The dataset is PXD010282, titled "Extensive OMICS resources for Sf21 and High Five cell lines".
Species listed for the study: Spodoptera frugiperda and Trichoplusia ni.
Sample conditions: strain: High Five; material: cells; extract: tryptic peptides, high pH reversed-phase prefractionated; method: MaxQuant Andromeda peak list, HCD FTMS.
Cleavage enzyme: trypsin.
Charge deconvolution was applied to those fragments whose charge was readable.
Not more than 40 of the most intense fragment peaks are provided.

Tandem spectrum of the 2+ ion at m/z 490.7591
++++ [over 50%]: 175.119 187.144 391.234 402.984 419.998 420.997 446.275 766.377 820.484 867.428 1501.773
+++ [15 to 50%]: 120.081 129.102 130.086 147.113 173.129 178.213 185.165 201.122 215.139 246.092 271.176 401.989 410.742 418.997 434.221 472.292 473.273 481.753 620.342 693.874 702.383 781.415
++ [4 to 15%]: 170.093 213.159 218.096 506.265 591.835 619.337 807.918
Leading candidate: LTM[Oxidation]IDPFK
P(correct): 0.99
Formula: C45H73N9O13S; Precursor error: -1.2 ppm; Backbone bonds with an ion: 6 of 7; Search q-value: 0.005; Protein's organism: Trichoplusia ni; Order not shown by the fragments: P6-F7
What each peak is:
120.08  imm(F)
129.10  y1-18
130.09  y1-17
147.11  y1
187.14  a2
215.14  b2
391.23  y3
434.22  y7(2+)
481.75  prec-18(2+)
506.27  y4
619.34  y5
702.38  y6-64
766.38  y6
867.43  y7